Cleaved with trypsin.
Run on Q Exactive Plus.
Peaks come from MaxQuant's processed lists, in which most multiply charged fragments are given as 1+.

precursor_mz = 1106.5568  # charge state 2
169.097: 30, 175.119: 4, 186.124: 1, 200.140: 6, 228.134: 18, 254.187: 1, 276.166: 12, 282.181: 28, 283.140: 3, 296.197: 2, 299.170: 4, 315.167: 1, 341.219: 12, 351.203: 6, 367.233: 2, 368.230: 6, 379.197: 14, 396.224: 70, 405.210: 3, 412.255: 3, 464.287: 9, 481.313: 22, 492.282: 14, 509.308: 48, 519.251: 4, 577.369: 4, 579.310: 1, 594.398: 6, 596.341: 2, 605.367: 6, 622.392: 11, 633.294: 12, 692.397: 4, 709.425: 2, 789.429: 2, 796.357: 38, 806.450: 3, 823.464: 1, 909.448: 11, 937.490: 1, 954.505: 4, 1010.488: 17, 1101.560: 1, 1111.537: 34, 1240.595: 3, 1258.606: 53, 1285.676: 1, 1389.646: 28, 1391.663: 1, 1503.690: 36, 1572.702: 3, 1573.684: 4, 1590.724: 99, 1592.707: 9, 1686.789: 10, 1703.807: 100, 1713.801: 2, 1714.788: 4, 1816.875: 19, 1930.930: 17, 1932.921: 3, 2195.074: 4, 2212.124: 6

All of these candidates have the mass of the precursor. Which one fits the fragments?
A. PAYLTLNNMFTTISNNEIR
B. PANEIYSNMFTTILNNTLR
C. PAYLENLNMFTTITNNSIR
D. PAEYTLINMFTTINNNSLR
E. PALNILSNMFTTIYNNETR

The answer is E. Number of matched b and y ions: 2 for A, 3 for B, 2 for C, 2 for D and 24 for E.

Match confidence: 99%
Matched peaks: y1 at 175.119, y2 at 276.166, y3 at 405.210, y4 at 519.251, y5 at 633.294, y6 at 796.357, y7 at 909.448, y8 at 1010.488, y9 at 1111.537, y10 at 1258.606, y11 at 1389.646, y12 at 1503.690, y13 at 1590.724, y14 at 1703.807, y15 at 1816.875, y16 at 1930.930, b2 at 169.097, b3 at 282.181, b4 at 396.224, b5 at 509.308, b6 at 622.392, b7 at 709.425, b8 at 823.464, b9 at 954.505, y10-H2O at 1240.595, y13-H2O at 1572.702, y13-NH3 at 1573.684, y14-NH3 at 1686.789, b4-NH3 at 379.197, b5-NH3 at 492.282, b6-NH3 at 605.367, b7-NH3 at 692.397, a3 at 254.187, a4 at 368.230, a5 at 481.313, a6 at 594.398, internal LN-CO at 200.140, internal LN at 228.134, internal ALN at 299.170, internal LSN at 315.167, internal LNI at 341.219, internal ALNI at 412.255